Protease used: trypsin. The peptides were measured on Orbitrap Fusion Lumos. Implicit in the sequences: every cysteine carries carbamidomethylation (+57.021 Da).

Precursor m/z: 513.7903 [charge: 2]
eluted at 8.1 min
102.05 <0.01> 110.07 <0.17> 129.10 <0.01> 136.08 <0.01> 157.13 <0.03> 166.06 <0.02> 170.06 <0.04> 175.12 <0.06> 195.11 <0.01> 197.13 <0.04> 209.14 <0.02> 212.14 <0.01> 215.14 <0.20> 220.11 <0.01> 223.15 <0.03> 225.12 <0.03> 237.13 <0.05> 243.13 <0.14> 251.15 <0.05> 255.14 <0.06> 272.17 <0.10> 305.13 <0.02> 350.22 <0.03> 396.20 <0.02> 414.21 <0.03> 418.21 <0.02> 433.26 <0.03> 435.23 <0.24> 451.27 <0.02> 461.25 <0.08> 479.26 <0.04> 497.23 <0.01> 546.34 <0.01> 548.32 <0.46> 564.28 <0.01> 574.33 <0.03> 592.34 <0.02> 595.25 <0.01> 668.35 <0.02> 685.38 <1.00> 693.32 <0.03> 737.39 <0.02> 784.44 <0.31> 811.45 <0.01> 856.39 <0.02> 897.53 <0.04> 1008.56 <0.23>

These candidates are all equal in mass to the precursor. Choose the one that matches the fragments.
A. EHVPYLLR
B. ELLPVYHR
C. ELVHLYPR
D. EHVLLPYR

(C)
Match counts for b and y ions: 2 for A, 4 for B, 10 for C and 6 for D.

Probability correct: 99%
Annotated peaks:
* 175.12 = y1
* 272.17 = y2
* 435.23 = y3
* 548.32 = y4
* 685.38 = y5
* 784.44 = y6
* 897.53 = y7
* 243.13 = b2
* 479.26 = b4
* 592.34 = b5
* 255.14 = y2-NH3
* 418.21 = y3-NH3
* 668.35 = y5-NH3
* 225.12 = b2-H2O
* 461.25 = b4-H2O
* 574.33 = b5-H2O
* 737.39 = b6-H2O
* 102.05 = a1
* 215.14 = a2
* 451.27 = a4
* 209.14 = VH-CO internal
* 223.15 = HL-CO internal
* 237.13 = VH internal
* 251.15 = HL internal
* 350.22 = LVH internal
* 414.21 = HLY internal
* 110.07 = imm(H)
* 136.08 = imm(Y)